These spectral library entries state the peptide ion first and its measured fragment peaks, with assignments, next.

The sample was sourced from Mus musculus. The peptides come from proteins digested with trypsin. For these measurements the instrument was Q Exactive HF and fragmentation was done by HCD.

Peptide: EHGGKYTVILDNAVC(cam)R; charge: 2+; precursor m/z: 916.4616
129.102 19
175.118 22 = y1
202.423 7
215.904 7
221.103 11
243.108 15
246.130 7
249.098 44 = b2-H2O
250.080 10
262.842 7
267.108 65 = b2
274.122 12
303.949 18
306.119 17 = b3-H2O
324.130 23 = b3
335.146 16 = y2
356.193 11
363.141 21 = b4-H2O
381.151 8 = b4
472.059 7
491.234 28 = b5-H2O
509.242 18 = b5
606.325 15
619.298 84 = y5
636.284 17
654.299 34 = b6-H2O
672.310 8 = b6
734.322 29 = y6
737.329 8
755.338 12 = b7-H2O
783.403 12 = y14 2+
783.911 14 = y14 2+ iso1
815.462 14
836.416 11
847.413 61 = y7
851.936 23 = y15 2+
854.416 22 = b8-H2O
872.428 10 = b8
897.491 11
898.457 16
898.945 34
907.451 93 = p-H2O 2+
960.493 85 = y8
961.476 38
967.495 15 = b9-H2O
1018.500 9
1059.557 43 = y9
1098.599 8 = b10
1127.583 8
1160.612 79 = y10
1176.597 29
1195.598 12 = b11-H2O
1196.622 9
1213.608 14 = b11
1323.670 100 = y11
1325.659 14
1452.783 10
1478.712 17
1508.753 20
1565.817 58 = y14
1566.793 37
1567.868 12
Confidence: almost certain, 99%